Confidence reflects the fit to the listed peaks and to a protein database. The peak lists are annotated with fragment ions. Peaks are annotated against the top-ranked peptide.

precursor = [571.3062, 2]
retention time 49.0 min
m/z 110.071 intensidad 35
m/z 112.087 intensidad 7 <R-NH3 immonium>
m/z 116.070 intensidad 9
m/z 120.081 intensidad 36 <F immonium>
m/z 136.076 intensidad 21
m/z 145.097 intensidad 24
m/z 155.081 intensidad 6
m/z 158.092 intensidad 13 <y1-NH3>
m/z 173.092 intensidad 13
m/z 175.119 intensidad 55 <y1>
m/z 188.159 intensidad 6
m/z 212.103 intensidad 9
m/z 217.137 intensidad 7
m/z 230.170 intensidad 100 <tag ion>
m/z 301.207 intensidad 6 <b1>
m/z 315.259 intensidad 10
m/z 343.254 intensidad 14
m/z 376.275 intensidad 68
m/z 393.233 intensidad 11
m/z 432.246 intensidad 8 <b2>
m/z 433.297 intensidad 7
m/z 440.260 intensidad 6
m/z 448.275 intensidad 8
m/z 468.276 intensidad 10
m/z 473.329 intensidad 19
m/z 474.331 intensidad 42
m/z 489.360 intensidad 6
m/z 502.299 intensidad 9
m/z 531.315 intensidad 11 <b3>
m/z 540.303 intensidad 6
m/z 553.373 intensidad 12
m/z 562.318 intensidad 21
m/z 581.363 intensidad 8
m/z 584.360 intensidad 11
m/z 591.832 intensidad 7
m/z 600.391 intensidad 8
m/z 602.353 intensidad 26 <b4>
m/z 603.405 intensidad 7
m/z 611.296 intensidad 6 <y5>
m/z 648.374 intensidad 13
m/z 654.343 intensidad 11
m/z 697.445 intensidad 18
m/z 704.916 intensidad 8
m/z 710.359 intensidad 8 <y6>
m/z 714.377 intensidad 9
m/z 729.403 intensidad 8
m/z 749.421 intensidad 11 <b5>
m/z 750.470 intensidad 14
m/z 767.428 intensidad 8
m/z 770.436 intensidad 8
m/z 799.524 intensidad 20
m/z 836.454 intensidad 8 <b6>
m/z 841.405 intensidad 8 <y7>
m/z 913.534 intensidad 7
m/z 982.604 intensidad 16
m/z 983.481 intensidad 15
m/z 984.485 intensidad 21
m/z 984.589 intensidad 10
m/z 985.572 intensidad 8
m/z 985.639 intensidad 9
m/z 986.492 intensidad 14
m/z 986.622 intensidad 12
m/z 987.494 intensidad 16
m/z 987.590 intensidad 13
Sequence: (tmt)-AMVAFSMR
Chance of being right: 99%
Modifications: a TMT 6/10/11-plex tag on the N-terminus; Molecular formula: C47[13C]4H85N12[15N]O12S2; Explained intensity: 31%; Bonds covered: 7 of 7; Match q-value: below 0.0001; Organism: Mus musculus; Measured neutral mass: 1140.598 Da; Order not fixed by the main ion series: none

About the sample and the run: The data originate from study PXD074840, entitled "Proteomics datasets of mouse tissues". The sample is from Mus musculus. Sample details: strain: C57BL/6N; sex: male and female mixed in TMT set. The proteins underwent trypsin digestion. Instrument and fragmentation method: Orbitrap Exploris 240, HCD.